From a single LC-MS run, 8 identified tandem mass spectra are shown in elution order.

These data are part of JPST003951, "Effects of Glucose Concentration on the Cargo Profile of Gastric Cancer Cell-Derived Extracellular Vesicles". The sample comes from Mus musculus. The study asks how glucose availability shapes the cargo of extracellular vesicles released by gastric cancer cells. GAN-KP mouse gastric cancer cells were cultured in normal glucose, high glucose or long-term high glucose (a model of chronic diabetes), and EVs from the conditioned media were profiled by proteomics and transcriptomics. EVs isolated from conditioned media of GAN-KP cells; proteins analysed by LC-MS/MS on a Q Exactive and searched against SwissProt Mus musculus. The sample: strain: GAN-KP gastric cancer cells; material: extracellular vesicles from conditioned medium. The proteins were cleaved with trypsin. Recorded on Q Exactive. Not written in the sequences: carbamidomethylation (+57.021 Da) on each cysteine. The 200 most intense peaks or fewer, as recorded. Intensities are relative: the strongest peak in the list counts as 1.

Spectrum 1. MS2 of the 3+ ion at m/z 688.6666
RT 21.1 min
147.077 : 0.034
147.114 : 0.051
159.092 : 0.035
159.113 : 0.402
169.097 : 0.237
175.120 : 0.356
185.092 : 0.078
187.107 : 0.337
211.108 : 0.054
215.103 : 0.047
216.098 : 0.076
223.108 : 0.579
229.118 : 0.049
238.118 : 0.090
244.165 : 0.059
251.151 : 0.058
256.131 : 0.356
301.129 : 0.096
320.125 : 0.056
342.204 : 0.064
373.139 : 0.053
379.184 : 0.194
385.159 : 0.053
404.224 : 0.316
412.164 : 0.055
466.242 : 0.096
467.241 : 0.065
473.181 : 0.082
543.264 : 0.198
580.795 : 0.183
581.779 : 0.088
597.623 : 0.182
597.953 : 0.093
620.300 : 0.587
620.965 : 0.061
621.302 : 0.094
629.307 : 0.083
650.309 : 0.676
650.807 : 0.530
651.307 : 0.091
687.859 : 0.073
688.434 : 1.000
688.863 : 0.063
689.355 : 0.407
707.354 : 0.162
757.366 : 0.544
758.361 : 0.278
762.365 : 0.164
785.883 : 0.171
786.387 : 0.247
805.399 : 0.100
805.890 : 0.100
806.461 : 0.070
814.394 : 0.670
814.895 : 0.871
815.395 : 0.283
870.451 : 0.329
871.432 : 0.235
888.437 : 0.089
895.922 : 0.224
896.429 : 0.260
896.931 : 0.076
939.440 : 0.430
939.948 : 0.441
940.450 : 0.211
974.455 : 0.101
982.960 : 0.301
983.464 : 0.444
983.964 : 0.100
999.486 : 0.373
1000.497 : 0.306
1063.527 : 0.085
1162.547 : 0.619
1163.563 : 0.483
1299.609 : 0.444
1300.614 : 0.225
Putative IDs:
1. VSSYGGTLHYELHSETQR | near certain
Chemical formula: C89H134N26O31
Annotated peaks: 814.895 -> y14^2 isotope | 650.309 -> y10^2 | 814.394 -> y14^2 | 1162.547 -> y9 | 620.300 -> y5 | 757.366 -> y6 | 650.807 -> y10^2 isotope | 983.464 -> y17^2 isotope | 1299.609 -> y10 | 939.948 -> y16^2 isotope | 939.440 -> y16^2 | 159.113 -> a2 | 999.486 -> y8 | 256.131 -> b3-H2O | 175.120 -> y1 | 187.107 -> b2 | 870.451 -> y7 | 404.224 -> y3 | 1000.497 -> y8 isotope | 982.960 -> y17^2 | 815.395 -> y14^2 2nd isotope | 896.429 -> y15^2 isotope | 786.387 -> y13^2 isotope | 169.097 -> b2-H2O | 1300.614 -> y10 isotope | 895.922 -> y15^2 | 940.450 -> y16^2 2nd isotope | 379.184 -> y6^2 | 597.623 -> y15^3 | 785.883 -> y13^2 | 974.455 -> y17-NH3^2 | 805.399 -> y14-H2O^2 | 805.890 -> y14-NH3^2 | 983.964 -> y17^2 2nd isotope | 301.129 -> internal-HY | 621.302 -> y5 isotope | 597.953 -> y15^3 isotope | 651.307 -> y10^2 2nd isotope | 581.779 -> y9^2 | 216.098 -> internal-GGT | 896.931 -> y15^2 2nd isotope | 251.151 -> internal-LH

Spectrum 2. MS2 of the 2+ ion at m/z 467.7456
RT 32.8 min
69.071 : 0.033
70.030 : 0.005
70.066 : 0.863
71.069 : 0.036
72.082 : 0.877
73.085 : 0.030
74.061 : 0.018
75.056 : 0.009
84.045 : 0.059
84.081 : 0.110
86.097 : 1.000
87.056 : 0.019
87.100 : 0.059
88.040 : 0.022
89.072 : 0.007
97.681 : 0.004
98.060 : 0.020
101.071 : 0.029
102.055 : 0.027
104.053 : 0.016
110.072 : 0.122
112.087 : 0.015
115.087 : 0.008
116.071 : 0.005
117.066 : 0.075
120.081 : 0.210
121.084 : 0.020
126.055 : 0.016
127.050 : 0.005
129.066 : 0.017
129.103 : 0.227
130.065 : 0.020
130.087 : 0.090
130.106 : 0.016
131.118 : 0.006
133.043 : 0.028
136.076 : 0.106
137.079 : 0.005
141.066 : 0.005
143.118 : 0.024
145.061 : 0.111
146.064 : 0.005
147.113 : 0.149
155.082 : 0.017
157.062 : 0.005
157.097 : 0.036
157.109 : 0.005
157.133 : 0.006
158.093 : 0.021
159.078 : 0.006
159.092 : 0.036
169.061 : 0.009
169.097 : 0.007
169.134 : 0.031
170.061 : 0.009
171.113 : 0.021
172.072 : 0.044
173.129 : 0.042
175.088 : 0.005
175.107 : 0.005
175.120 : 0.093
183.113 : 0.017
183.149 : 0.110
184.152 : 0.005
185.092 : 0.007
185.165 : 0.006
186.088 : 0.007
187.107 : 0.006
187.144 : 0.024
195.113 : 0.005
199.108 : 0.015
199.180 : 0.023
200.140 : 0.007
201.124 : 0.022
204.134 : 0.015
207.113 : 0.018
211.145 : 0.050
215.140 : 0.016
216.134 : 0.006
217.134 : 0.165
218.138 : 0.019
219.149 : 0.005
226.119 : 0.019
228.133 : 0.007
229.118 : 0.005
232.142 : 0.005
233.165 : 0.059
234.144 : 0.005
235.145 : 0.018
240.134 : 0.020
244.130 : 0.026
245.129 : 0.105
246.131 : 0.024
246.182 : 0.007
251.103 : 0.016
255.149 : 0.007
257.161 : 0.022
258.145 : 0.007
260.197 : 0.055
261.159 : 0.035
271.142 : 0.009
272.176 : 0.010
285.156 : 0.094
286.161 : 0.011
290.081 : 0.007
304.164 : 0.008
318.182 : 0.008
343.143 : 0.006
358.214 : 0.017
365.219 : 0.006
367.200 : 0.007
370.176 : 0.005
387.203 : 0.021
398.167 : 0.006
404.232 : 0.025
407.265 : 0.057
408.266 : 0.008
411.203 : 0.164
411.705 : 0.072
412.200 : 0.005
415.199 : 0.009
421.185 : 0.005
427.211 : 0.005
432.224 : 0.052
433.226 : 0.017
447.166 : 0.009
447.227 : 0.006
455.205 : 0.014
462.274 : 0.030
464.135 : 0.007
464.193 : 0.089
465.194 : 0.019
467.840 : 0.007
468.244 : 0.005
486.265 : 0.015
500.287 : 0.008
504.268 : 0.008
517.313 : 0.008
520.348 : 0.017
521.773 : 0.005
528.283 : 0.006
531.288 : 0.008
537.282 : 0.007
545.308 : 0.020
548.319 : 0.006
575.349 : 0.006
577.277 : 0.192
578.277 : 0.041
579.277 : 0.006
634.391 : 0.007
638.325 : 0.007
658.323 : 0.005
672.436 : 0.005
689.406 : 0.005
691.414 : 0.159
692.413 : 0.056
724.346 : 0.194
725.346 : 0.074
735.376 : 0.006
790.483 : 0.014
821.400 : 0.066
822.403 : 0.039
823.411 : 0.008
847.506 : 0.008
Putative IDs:
1. LPFICER | near certain
Chemical formula: C42H67N11O11S
Annotated peaks: 86.097 -> imm L/I | 70.066 -> imm P | 120.081 -> imm F | 724.346 -> y5 | 577.277 -> y4 | 217.134 -> internal-PF-CO | 411.203 -> y6^2 | 183.149 -> a2 | 245.129 -> internal-PF | 175.120 -> y1 | 464.193 -> y3 | 725.346 -> y5 isotope | 411.705 -> y6^2 isotope | 821.400 -> y6 | 233.165 -> internal-FI-CO | 87.100 -> imm L/I isotope | 84.045 -> imm E-H2O | 211.145 -> b2 | 578.277 -> y4 isotope | 822.403 -> y6 isotope | 71.069 -> imm P isotope | 261.159 -> internal-FI | 133.043 -> imm C(cam) | 102.055 -> imm E | 246.131 -> internal-PF isotope | 158.093 -> y1-NH3 | 121.084 -> imm F isotope | 218.138 -> internal-PF-CO isotope | 465.194 -> y3 isotope | 358.214 -> b3 | 112.087 -> imm R-NH3 | 447.166 -> y3-NH3 | 304.164 -> y2 | 823.411 -> y6 2nd isotope | 290.081 -> internal-CE | 579.277 -> y4 2nd isotope | 157.109 -> y1-H2O | 184.152 -> a2 isotope

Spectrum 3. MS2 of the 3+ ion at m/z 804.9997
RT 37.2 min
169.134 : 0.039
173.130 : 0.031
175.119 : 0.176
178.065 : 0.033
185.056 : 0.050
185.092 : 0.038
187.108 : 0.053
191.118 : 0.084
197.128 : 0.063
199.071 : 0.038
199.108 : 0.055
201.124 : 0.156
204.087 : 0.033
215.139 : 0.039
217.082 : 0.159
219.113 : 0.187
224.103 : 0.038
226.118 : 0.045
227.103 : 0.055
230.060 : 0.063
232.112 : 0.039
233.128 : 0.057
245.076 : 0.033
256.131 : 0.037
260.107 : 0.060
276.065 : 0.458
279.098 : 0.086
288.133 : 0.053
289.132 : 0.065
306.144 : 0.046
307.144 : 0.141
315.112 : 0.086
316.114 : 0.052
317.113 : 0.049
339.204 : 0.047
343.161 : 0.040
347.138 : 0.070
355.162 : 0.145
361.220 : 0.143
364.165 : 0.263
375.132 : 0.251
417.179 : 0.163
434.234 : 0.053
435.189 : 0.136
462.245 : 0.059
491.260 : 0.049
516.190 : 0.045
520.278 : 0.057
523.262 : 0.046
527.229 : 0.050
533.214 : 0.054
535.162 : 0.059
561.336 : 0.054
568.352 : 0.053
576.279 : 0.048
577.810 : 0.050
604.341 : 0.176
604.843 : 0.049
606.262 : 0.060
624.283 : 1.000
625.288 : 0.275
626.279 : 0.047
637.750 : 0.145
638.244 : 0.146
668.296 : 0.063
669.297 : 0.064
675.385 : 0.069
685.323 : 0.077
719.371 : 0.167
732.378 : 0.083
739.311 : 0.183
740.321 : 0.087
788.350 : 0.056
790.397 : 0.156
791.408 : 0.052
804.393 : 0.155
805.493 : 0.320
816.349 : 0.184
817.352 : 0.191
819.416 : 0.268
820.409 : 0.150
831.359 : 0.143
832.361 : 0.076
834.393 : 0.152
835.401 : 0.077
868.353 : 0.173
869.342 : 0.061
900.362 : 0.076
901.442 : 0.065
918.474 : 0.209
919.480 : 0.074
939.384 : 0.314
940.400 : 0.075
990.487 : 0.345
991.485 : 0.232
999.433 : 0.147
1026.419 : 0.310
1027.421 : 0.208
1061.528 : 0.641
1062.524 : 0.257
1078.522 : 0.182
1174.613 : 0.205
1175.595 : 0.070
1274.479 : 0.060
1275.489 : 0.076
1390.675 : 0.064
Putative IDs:
1. CDVCKEGFYDLSAEDPYGCK | near certain
Chemical formula: C102H149N25O37S3
Annotated peaks: 624.283 -> y5 | 276.065 -> b2 | 939.384 -> y8 | 1026.419 -> y9 | 625.288 -> y5 isotope | 364.165 -> y3 | 375.132 -> b3 | 1027.421 -> y9 isotope | 739.311 -> y6 | 868.353 -> y7 | 637.750 -> b10^2 | 307.144 -> y2 | 740.321 -> y6 isotope | 1275.489 -> b10 isotope | 347.138 -> a3 | 289.132 -> y2-H2O | 1274.479 -> b10 | 535.162 -> b4 | 316.114 -> internal-AED | 527.229 -> y4

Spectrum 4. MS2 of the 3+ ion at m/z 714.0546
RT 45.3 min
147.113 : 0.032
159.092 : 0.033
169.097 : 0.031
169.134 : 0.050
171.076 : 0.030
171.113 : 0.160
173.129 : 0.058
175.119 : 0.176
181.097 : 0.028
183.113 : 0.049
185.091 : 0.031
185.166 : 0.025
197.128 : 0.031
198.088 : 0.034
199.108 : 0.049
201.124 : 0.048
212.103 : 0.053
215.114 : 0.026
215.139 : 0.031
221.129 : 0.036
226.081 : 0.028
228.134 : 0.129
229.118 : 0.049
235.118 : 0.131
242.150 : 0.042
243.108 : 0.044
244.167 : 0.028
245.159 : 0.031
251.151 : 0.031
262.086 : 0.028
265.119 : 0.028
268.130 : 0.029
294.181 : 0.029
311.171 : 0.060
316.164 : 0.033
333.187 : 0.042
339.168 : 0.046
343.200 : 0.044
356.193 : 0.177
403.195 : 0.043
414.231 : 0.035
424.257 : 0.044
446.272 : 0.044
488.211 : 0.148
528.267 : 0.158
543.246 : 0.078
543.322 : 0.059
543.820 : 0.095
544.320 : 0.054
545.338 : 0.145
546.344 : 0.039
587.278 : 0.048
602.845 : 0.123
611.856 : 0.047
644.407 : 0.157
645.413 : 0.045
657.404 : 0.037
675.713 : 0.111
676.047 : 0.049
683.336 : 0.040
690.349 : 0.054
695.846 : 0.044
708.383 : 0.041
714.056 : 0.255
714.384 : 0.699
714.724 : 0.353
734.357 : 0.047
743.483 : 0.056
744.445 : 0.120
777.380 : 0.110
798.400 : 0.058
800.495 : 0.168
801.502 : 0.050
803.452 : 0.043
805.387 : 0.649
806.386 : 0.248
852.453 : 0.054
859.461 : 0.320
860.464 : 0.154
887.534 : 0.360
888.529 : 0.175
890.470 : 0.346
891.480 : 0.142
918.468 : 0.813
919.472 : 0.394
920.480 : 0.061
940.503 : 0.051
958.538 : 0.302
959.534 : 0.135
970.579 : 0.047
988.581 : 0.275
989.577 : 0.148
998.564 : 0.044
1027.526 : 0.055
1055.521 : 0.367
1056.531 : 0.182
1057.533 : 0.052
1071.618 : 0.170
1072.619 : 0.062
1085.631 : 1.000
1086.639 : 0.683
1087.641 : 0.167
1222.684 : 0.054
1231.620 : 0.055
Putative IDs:
1. DRTDVFAIHPTSGVVVLTGR | near certain
Chemical formula: C94H154N28O29
Annotated peaks: 1085.631 -> y11 | 918.468 -> b8 | 1086.639 -> y11 isotope | 805.387 -> b7 | 919.472 -> b8 isotope | 1055.521 -> b9 | 887.534 -> y9 | 890.470 -> a8 | 988.581 -> y10 | 714.056 -> p^3 | 806.386 -> b7 isotope | 1056.531 -> b9 isotope | 175.119 -> y1 | 800.495 -> y8 | 1087.641 -> y11 2nd isotope | 171.113 -> internal-PT-CO | 528.267 -> b9^2 | 644.407 -> y6 | 989.577 -> y10 isotope | 488.211 -> b4 | 545.338 -> y5 | 891.480 -> a8 isotope | 235.118 -> internal-HP | 602.845 -> y12-H2O^2 | 675.713 -> y19^3 | 920.480 -> b8 2nd isotope | 543.322 -> y11^2 | 798.400 -> b15^2 | 743.483 -> y7 | 1027.526 -> a9 | 690.349 -> b13-H2O^2 | 1222.684 -> y12 | 1057.533 -> b9 2nd isotope | 801.502 -> y8 isotope | 199.108 -> internal-PT | 676.047 -> y19^3 isotope | 587.278 -> b5 | 970.579 -> y10-H2O | 611.856 -> y12^2 | 734.357 -> b6 | 645.413 -> y6 isotope | 446.272 -> y4 | 343.200 -> internal-SGVV | 403.195 -> b7^2 | 333.187 -> y3 | 708.383 -> p-NH3^3 | 546.344 -> y5 isotope | 316.164 -> y3-NH3 | 251.151 -> internal-IH | 197.128 -> internal-LT-H2O | 215.139 -> internal-LT | 181.097 -> internal-PT-H2O | 215.114 -> y2-NH3

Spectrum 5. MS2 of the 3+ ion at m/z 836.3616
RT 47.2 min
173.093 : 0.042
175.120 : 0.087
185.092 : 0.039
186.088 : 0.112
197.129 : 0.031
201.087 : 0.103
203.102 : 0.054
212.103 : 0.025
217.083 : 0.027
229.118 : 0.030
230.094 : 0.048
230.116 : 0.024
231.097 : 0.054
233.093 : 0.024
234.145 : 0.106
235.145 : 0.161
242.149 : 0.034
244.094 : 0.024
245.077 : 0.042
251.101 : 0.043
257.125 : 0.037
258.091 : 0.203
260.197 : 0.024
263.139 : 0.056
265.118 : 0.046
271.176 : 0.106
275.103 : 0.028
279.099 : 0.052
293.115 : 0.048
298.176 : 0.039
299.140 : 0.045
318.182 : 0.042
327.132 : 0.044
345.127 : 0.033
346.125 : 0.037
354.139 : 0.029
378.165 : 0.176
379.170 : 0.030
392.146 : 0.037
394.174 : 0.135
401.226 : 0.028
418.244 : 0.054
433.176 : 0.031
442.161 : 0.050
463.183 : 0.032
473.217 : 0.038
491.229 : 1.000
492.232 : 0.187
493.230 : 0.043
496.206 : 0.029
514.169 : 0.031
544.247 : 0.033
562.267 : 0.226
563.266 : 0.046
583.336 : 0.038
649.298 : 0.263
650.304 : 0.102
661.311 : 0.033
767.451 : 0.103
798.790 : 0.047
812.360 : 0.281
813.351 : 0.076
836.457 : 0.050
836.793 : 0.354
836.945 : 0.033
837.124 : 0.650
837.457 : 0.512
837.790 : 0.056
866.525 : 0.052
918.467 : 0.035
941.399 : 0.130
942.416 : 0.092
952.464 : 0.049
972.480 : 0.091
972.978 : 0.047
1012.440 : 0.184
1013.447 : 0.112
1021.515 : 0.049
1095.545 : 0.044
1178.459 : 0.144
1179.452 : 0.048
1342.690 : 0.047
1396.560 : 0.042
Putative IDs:
1. VYDYYETDEFAVAEYSAPCSK | near certain
Chemical formula: C113H155N23O40S
Annotated peaks: 491.229 -> y4 | 812.360 -> y7 | 649.298 -> y6 | 562.267 -> y5 | 258.091 -> internal-PC | 492.232 -> y4 isotope | 1012.440 -> y9 | 378.165 -> b3 | 235.145 -> a2 | 1178.459 -> b9 | 394.174 -> y3 | 941.399 -> y8 | 1013.447 -> y9 isotope | 234.145 -> y2 | 201.087 -> internal-AE | 650.304 -> y6 isotope | 263.139 -> b2 | 203.102 -> internal-ET-CO | 231.097 -> internal-ET | 279.099 -> internal-YD | 442.161 -> internal-YDY | 230.094 -> internal-PC-CO | 293.115 -> internal-YE | 265.118 -> internal-YE-CO | 563.266 -> y5 isotope | 299.140 -> internal-YY-CO | 327.132 -> internal-YY | 251.101 -> internal-YS | 493.230 -> y4 2nd isotope | 1396.560 -> b11 | 245.077 -> internal-DE | 318.182 -> internal-FAV | 173.093 -> internal-AE-CO | 473.217 -> y4-H2O | 346.125 -> internal-ETD | 392.146 -> internal-DEF | 242.149 -> internal-AVA | 544.247 -> y5-H2O | 463.183 -> internal-DEFA | 379.170 -> b3 isotope | 275.103 -> internal-YE-H2O | 217.083 -> internal-TD | 233.093 -> internal-YS-H2O

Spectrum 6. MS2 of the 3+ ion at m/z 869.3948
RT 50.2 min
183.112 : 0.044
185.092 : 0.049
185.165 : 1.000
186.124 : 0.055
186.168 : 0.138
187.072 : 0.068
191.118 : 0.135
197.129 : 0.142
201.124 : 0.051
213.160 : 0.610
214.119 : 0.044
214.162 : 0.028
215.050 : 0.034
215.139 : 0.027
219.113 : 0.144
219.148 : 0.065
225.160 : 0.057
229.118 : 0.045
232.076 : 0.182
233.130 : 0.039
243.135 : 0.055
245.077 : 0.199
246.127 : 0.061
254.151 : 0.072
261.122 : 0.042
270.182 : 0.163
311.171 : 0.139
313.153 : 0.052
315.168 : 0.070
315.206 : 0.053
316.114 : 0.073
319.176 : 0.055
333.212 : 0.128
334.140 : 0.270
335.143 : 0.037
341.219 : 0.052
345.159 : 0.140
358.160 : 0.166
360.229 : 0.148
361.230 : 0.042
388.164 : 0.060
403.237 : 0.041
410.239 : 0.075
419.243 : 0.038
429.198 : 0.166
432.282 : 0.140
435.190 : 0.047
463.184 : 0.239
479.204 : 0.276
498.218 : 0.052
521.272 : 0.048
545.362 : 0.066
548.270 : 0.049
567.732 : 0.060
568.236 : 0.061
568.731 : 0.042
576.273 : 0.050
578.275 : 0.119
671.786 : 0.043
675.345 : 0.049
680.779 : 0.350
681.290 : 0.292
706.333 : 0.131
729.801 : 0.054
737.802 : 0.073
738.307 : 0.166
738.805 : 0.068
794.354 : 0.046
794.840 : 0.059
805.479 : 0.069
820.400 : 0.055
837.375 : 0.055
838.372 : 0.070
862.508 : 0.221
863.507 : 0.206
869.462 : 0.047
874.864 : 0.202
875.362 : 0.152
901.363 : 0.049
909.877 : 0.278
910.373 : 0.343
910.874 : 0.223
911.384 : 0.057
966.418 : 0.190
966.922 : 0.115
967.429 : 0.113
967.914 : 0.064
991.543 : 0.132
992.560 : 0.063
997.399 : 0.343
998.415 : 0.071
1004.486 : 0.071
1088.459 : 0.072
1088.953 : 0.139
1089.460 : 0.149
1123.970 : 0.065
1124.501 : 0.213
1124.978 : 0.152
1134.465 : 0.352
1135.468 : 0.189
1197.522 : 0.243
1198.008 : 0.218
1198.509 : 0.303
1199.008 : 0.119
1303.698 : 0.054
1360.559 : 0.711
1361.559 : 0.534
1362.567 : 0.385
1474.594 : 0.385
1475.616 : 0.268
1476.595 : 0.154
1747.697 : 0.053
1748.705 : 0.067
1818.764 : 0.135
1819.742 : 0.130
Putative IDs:
1. IVFADEIACINPEHCMQVCGSR | near certain
Chemical formula: C108H172N32O35S4
Annotated peaks: 185.165 -> a2 | 1360.559 -> y11 | 213.160 -> b2 | 1361.559 -> y11 isotope | 1474.594 -> y12 | 1362.567 -> y11 2nd isotope | 1134.465 -> y9 | 680.779 -> y11^2 | 910.373 -> y15^2 isotope | 997.399 -> y8 | 909.877 -> y15^2 | 479.204 -> y4 | 334.140 -> internal-FAD | 1197.522 -> y20^2 | 463.184 -> internal-FADE | 910.874 -> y15^2 2nd isotope | 245.077 -> internal-DE | 966.418 -> y16^2 | 1135.468 -> y9 isotope | 232.076 -> internal-AC | 358.160 -> internal-DEI | 429.198 -> internal-ADEI | 1089.460 -> y18^2 2nd isotope | 360.229 -> b3 | 219.113 -> internal-FA | 345.159 -> y6-NH3^2 | 1088.953 -> y18^2 isotope | 186.168 -> a2 isotope | 191.118 -> internal-FA-CO | 1818.764 -> y15 | 706.333 -> y6 | 578.275 -> y5 | 966.922 -> y16^2 isotope | 967.429 -> y16^2 2nd isotope | 737.802 -> y12^2 | 316.114 -> internal-ADE | 1088.459 -> y18^2 | 187.072 -> internal-AD | 1748.705 -> y14 isotope | 1123.970 -> y19^2 | 568.236 -> y9^2 isotope | 567.732 -> y9^2 | 388.164 -> internal-CIN | 319.176 -> y3 | 837.375 -> y7 | 243.135 -> internal-EI | 1747.697 -> y14 | 901.363 -> y15-NH3^2 | 675.345 -> b6 | 794.354 -> y13^2 | 671.786 -> y11-H2O^2 | 361.230 -> b3 isotope | 335.143 -> internal-FAD isotope | 214.162 -> b2 isotope | 215.139 -> internal-EI-CO

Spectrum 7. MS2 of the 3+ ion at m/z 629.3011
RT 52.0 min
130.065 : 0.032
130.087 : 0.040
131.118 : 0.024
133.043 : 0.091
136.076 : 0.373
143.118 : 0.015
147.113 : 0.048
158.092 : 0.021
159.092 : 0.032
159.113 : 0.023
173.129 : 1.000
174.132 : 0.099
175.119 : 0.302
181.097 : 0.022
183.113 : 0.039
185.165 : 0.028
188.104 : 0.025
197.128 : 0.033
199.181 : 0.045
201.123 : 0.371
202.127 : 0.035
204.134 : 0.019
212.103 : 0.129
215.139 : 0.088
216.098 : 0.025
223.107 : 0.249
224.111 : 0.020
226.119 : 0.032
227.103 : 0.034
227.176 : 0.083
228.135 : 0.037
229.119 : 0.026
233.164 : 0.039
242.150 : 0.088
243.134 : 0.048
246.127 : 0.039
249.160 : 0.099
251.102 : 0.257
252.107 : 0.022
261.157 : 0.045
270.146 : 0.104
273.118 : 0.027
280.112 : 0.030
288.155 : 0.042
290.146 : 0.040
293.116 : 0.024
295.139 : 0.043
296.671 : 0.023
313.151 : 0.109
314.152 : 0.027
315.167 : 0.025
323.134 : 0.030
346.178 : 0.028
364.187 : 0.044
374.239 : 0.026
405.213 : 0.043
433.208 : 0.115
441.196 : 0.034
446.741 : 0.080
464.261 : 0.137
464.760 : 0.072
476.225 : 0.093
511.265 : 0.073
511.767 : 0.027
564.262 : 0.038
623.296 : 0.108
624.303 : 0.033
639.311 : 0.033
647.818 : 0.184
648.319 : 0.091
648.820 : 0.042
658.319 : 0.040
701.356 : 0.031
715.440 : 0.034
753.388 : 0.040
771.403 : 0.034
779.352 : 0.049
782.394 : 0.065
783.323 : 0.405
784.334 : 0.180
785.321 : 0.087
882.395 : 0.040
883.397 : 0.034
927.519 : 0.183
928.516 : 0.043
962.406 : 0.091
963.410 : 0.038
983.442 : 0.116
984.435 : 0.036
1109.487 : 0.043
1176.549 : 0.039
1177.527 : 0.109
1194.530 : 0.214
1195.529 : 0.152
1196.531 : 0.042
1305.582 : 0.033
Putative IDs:
1. SISYIQPNTVCFWDR | near certain
Chemical formula: C85H124N22O25S
Annotated peaks: 173.129 -> a2 | 783.323 -> y5 | 136.076 -> imm Y | 201.123 -> b2 | 175.119 -> y1 | 251.102 -> internal-SY | 223.107 -> internal-SY-CO | 1194.530 -> y9 | 1195.529 -> y9 isotope | 212.103 -> internal-PN | 983.442 -> y7 | 433.208 -> b4-H2O | 313.151 -> internal-PNT | 623.296 -> y4 | 270.146 -> b3-H2O | 174.132 -> a2 isotope | 476.225 -> y3 | 133.043 -> imm C(cam) | 242.150 -> internal-IQ | 364.187 -> internal-ISY | 405.213 -> internal-YIQ | 295.139 -> internal-PNT-H2O | 1196.531 -> y9 2nd isotope | 288.155 -> b3 | 882.395 -> y6 | 290.146 -> y2 | 183.113 -> b2-H2O | 202.127 -> b2 isotope | 771.403 -> b7-H2O | 883.397 -> y6 isotope | 624.303 -> y4 isotope | 159.092 -> imm W | 226.119 -> internal-QP | 346.178 -> internal-ISY-H2O | 314.152 -> internal-PNT isotope | 273.118 -> y2-NH3 | 188.104 -> internal-NT-CO | 315.167 -> internal-NTV | 216.098 -> internal-NT | 252.107 -> internal-SY isotope | 158.092 -> y1-NH3 | 224.111 -> internal-SY-CO isotope

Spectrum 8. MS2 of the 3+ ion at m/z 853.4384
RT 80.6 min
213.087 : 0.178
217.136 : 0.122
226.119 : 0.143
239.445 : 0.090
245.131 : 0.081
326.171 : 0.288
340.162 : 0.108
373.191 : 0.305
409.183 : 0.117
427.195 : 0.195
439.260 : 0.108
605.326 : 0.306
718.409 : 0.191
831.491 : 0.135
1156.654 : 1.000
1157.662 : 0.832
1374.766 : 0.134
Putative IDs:
1. LMQLTEEPQNSMPDIIIWMIR | very likely
Chemical formula: C113H184N28O33S3
Annotated peaks: 1156.654 -> y9 | 1157.662 -> y9 isotope | 605.326 -> y4 | 373.191 -> b3 | 326.171 -> internal-PDI | 427.195 -> internal-PQNS | 718.409 -> y5 | 213.087 -> internal-PD | 226.119 -> internal-PQ | 831.491 -> y6 | 217.136 -> a2 | 340.162 -> internal-PQN | 245.131 -> b2